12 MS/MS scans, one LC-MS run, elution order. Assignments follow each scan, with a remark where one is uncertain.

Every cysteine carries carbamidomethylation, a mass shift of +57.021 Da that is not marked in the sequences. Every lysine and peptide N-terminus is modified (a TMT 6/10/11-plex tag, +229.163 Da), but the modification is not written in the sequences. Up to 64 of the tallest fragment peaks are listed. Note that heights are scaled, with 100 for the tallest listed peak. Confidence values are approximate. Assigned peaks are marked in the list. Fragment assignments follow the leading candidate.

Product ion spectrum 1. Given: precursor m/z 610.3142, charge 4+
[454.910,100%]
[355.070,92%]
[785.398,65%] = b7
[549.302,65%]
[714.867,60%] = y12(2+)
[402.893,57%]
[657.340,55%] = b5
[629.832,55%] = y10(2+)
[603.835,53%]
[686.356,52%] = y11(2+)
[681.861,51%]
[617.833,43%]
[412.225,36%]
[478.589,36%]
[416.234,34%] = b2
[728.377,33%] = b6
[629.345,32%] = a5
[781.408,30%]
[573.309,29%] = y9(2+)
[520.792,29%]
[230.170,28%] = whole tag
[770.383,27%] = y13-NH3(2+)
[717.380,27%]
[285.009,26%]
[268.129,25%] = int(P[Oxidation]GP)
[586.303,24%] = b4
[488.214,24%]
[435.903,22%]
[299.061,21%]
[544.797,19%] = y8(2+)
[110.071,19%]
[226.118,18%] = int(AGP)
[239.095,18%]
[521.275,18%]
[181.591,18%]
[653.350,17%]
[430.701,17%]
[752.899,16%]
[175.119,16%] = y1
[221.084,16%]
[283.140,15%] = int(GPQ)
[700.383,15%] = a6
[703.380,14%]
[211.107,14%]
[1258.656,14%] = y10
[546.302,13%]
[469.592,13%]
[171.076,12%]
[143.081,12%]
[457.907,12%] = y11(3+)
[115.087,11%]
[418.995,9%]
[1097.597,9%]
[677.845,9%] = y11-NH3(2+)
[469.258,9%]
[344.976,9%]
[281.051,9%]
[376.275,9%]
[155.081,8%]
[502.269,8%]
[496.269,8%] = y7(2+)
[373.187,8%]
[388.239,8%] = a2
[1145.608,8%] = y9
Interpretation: GEP[Oxidation]GAAGPQGP[Oxidation]P[Oxidation]GPSGEEGKR - 75% / something unlisted - 25%
Observed mass: 2437.228 Da

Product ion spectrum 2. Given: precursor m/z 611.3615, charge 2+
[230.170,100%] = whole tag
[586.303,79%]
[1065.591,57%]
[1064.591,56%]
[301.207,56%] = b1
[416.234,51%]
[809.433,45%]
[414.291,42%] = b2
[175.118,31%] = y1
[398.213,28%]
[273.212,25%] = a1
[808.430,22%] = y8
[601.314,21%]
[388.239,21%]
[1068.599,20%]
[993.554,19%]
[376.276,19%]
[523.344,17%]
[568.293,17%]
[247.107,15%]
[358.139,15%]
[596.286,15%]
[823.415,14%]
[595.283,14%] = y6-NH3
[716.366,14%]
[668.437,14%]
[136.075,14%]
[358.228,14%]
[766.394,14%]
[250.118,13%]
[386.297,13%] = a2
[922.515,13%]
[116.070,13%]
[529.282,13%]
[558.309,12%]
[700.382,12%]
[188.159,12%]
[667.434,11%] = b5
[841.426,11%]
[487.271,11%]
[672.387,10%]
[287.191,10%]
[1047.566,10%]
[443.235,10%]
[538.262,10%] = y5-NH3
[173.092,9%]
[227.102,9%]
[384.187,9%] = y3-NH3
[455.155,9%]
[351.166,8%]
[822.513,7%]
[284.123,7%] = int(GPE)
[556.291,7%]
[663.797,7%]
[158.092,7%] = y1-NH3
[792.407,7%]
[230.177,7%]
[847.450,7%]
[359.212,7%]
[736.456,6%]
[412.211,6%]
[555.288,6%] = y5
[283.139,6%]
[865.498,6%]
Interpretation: ALPVGPGPER - 60% / something unlisted - 40%
Observed mass: 1220.708 Da

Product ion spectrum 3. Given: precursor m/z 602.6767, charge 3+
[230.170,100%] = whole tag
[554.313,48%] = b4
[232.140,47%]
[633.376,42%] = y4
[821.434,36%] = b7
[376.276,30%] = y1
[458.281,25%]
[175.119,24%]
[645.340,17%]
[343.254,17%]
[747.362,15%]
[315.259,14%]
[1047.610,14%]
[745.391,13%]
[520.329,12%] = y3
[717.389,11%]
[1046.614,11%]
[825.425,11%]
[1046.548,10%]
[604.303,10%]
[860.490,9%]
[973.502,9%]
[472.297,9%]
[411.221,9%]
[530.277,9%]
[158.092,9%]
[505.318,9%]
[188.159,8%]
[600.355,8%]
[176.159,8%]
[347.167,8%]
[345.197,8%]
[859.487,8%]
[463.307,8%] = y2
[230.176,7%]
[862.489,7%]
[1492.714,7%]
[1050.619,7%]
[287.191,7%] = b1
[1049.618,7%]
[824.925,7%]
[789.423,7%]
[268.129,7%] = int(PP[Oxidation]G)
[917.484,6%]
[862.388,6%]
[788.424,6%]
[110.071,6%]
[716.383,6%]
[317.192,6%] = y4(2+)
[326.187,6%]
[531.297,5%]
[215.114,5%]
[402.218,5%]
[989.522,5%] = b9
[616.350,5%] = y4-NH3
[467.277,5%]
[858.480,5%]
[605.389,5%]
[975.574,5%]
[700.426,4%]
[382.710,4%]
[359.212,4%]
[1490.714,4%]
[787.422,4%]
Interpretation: GPP[Oxidation]GPP[Oxidation]GPAALP[Oxidation]GSK - 70% / something unlisted - 30%
Observed mass: 1805.008 Da

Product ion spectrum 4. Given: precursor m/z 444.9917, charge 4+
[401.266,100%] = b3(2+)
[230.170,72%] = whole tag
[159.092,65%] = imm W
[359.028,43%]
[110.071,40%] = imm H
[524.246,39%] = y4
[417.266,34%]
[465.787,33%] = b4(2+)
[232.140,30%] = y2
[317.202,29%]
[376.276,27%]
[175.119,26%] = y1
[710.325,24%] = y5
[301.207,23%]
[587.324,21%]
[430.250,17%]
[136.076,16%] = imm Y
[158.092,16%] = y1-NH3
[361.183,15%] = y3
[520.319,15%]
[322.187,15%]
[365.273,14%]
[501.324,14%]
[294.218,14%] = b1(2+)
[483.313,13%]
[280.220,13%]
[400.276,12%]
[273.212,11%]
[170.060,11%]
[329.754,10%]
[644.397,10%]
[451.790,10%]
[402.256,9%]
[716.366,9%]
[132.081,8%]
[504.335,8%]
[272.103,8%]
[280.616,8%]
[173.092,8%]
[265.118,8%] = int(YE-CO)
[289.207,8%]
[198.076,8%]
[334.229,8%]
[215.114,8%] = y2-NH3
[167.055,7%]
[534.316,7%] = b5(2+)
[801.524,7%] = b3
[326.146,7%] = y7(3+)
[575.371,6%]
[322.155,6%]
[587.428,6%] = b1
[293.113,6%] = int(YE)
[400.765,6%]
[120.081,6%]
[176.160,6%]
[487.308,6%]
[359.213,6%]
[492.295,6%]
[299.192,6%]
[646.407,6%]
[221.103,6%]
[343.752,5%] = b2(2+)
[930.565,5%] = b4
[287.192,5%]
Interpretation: KVN[Deamidated]EHWYEGR - 99%
Chemical formula: C75[13C]8H123N19[15N]2O22; Theoretical neutral mass: 1775.9361 Da; Explained intensity: 52%; Observed mass: 1775.938 Da

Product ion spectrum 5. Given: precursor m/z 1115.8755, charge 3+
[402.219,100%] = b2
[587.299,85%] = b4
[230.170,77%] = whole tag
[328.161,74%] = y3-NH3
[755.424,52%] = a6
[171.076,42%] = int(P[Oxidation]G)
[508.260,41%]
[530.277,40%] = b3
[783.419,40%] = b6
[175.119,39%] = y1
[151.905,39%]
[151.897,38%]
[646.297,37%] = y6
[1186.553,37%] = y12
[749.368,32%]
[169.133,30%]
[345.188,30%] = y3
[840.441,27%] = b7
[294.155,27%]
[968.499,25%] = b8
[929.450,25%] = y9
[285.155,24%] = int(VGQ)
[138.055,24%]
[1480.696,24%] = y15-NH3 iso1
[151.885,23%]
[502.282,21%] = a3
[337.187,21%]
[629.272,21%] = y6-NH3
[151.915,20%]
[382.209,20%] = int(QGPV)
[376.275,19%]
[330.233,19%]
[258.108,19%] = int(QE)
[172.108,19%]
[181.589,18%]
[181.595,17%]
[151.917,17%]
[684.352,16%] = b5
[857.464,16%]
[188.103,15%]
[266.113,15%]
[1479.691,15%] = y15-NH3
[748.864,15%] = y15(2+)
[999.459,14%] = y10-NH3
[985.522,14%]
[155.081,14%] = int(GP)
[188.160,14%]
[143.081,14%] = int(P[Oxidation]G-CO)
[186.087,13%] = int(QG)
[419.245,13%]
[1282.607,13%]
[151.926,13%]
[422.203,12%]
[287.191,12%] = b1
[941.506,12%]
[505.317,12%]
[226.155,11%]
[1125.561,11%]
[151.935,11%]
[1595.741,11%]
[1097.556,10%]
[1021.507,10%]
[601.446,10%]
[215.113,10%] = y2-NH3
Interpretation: GDQGPVGQQGPVGQEGEPGRP[Oxidation]GSP[Oxidation]GLP[Oxidation]GMP[Oxidation]GR - 35% / something unlisted - 65%
Observed mass: 3344.605 Da

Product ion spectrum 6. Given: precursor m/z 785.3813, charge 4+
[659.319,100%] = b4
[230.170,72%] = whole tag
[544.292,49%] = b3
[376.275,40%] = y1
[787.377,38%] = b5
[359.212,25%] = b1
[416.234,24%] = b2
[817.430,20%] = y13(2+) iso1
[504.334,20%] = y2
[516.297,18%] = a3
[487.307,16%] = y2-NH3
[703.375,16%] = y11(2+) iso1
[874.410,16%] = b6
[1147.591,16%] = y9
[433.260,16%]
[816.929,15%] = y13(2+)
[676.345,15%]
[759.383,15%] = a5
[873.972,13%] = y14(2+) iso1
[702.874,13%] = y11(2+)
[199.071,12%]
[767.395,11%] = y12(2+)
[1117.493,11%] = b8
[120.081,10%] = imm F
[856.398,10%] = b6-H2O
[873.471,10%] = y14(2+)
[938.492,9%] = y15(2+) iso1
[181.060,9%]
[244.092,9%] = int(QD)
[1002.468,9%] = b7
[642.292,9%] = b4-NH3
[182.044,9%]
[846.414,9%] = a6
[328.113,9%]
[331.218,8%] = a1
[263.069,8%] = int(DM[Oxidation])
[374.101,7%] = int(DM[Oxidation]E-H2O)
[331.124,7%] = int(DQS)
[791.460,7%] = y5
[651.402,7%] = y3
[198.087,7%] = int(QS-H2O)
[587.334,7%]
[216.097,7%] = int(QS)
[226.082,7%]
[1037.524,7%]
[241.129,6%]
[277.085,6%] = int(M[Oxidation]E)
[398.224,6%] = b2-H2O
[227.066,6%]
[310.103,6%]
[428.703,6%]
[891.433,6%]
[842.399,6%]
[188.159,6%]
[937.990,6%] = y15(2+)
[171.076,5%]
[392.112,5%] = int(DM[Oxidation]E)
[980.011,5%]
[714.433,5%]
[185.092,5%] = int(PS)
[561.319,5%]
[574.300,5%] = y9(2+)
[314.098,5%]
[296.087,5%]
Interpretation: EGQDQSQDM[Oxidation]ELVETRPSGDGT[Dehydrated]FQK - 50% / EGQDQSQDM[Oxidation]ELVETRPS[Dehydrated]GDGTFQK - 25% / EGQDQSQDM[Oxidation]ELVETRPSGD[Dehydrated]GTFQK - 10% / something unlisted - 15%
Observed mass: 3137.496 Da

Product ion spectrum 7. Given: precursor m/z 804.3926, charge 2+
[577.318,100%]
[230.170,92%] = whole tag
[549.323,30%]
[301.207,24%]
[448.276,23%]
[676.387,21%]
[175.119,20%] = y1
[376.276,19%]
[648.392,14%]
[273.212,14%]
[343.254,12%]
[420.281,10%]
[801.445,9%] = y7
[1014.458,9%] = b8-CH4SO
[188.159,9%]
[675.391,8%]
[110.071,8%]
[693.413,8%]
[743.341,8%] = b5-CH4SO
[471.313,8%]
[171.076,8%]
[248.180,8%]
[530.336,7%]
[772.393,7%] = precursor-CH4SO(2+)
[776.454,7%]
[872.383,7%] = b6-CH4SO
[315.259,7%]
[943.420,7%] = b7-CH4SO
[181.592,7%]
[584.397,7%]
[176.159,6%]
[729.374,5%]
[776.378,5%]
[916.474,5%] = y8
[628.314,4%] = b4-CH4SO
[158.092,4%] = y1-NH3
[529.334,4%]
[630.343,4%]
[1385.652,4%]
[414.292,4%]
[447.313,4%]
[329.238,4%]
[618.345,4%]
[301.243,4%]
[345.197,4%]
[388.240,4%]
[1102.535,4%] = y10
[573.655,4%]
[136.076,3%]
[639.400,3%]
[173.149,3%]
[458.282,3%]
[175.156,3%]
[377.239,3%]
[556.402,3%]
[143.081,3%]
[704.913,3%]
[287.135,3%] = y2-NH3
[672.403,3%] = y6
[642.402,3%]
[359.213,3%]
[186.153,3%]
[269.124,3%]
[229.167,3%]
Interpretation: M[Oxidation]EADDEAALLER - 90%
Chemical formula: C63[13C]4H111N16[15N]O26S; Theoretical neutral mass: 1606.7711 Da; Explained intensity: 28%; Observed mass: 1606.771 Da

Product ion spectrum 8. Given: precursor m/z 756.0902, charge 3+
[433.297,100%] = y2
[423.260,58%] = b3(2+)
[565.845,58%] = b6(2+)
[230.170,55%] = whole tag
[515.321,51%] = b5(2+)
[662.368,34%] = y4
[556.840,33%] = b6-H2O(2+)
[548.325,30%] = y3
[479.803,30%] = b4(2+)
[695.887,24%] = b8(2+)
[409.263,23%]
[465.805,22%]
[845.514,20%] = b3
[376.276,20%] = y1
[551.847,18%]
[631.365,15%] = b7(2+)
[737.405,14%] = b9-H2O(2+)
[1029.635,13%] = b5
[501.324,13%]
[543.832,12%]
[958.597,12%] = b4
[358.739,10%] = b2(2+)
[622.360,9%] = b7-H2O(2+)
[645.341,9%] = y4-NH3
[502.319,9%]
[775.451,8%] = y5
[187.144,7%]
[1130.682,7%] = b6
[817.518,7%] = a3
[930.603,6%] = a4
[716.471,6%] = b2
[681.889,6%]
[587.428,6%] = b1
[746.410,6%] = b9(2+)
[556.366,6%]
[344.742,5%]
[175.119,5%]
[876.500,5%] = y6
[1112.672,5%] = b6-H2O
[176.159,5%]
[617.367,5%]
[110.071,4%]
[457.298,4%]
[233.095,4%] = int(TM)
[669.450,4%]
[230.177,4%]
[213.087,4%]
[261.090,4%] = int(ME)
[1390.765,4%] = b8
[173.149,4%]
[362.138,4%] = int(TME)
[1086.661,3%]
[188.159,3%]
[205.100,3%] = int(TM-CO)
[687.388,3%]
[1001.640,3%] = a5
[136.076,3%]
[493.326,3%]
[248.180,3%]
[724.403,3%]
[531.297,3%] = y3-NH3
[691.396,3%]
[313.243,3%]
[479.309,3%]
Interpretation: KEEIATMETINN[Deamidated]GK - 99%
Chemical formula: C89[13C]12H171N20[15N]3O32S; Theoretical neutral mass: 2265.2495 Da; Explained intensity: 78%; Observed mass: 2265.249 Da

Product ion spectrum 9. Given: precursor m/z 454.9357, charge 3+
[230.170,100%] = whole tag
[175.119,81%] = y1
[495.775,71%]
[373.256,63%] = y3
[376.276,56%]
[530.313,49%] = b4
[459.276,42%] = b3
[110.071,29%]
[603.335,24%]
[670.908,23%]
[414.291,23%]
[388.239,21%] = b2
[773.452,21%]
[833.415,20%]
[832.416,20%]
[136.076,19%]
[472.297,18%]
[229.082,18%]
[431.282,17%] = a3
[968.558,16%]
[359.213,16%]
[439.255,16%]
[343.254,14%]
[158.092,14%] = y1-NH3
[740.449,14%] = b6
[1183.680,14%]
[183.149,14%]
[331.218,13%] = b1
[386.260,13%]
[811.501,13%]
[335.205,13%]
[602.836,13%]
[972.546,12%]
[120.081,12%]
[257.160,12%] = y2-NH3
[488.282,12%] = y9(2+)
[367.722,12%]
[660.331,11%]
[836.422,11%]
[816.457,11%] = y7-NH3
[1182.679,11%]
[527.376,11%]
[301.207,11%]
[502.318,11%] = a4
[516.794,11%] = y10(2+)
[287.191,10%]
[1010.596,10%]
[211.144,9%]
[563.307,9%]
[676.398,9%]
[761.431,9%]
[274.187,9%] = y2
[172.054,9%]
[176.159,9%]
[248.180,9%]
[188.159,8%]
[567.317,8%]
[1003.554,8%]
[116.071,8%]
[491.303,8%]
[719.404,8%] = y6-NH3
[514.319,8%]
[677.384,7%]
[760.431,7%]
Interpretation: TGAAPIIDVVR plus a sodium ion in place of a proton (+21.982 Da), site not determined - 90%
Observed mass: 1361.785 Da

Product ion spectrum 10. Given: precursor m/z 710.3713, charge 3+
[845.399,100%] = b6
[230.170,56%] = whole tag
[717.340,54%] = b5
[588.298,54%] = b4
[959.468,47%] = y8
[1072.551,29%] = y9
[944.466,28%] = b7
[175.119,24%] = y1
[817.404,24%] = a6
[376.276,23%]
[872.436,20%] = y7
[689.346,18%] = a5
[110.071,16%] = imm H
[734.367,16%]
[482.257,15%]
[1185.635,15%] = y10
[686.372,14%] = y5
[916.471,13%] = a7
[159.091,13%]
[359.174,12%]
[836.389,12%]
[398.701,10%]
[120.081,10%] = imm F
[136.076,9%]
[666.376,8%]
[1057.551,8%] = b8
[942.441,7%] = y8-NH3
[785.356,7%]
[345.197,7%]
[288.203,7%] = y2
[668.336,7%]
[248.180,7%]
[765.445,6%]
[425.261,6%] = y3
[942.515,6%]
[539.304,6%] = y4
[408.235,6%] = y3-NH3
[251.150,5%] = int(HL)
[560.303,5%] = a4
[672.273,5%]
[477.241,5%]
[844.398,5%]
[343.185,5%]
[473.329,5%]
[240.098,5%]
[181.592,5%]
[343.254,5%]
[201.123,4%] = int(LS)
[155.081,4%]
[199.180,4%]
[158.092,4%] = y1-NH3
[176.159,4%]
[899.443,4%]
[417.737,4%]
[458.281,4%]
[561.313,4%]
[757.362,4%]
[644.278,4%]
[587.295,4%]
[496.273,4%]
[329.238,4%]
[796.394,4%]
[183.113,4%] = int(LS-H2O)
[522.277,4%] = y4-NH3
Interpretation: FD[Dehydrated]GGEQVLLSGEFNHLR - 85% / something unlisted - 15%
Chemical formula: C93[13C]4H146N25[15N]O28; Theoretical neutral mass: 2128.0904 Da; Explained intensity: 70%; Observed mass: 2128.092 Da

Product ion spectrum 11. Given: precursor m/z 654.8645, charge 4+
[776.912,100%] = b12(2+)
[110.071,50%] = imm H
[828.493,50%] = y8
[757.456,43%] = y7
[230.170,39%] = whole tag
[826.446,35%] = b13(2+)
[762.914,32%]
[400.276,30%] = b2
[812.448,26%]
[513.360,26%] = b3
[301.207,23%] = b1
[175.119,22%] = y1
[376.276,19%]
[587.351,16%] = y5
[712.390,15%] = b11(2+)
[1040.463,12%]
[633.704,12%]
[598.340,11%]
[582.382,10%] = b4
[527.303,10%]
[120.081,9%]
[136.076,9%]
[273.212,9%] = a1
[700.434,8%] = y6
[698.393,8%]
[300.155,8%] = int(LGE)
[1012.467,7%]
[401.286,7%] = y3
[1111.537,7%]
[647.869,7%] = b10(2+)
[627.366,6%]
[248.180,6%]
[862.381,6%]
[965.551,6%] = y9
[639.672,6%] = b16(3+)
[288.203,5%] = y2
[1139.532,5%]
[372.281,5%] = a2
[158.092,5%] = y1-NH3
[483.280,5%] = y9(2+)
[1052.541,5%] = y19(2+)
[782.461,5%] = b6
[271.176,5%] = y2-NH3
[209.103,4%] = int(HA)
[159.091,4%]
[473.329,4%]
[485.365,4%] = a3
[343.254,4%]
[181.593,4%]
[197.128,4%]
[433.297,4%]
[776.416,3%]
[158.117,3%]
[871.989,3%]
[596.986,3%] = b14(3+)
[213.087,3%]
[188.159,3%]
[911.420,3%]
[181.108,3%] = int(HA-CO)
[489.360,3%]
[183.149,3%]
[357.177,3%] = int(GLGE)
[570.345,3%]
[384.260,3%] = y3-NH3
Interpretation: AVLS[Dehydrated]AEQLRDEEVHAGLGELLR - 80% / AVLSAE[Dehydrated]QLRDEEVHAGLGELLR - 5% / something unlisted - 15%
Observed mass: 2615.429 Da

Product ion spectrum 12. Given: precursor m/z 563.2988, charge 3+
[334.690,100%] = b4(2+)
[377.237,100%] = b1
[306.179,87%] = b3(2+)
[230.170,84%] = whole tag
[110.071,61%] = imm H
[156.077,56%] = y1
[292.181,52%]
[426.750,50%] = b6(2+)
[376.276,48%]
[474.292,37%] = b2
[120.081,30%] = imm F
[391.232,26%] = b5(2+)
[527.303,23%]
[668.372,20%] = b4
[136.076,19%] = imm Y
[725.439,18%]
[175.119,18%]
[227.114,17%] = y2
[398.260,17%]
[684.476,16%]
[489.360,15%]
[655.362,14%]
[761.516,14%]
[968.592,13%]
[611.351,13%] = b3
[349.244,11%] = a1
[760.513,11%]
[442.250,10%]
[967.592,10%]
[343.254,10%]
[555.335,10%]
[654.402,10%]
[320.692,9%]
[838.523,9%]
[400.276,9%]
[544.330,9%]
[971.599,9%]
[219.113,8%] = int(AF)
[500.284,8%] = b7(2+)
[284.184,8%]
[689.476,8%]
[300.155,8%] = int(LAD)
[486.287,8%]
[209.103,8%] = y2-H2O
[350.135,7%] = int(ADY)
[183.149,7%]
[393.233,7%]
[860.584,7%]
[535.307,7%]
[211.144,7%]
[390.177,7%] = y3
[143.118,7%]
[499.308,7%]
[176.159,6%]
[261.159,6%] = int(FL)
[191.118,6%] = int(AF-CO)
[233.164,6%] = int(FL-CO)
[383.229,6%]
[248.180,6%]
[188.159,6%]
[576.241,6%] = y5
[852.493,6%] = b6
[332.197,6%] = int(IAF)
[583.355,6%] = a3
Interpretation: FPHGIAFLADYAH - 99%
Chemical formula: C79[13C]4H115N18[15N]O19; Theoretical neutral mass: 1686.8721 Da; Explained intensity: 64%; Observed mass: 1686.875 Da

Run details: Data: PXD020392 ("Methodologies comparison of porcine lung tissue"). Taxon: Sus scrofa domesticus. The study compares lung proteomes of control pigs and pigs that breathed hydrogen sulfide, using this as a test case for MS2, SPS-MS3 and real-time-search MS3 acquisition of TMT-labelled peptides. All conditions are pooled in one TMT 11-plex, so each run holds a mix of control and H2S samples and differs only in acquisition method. The proteins had been digested by trypsin. Instrument and fragmentation method: Orbitrap Fusion Lumos, HCD.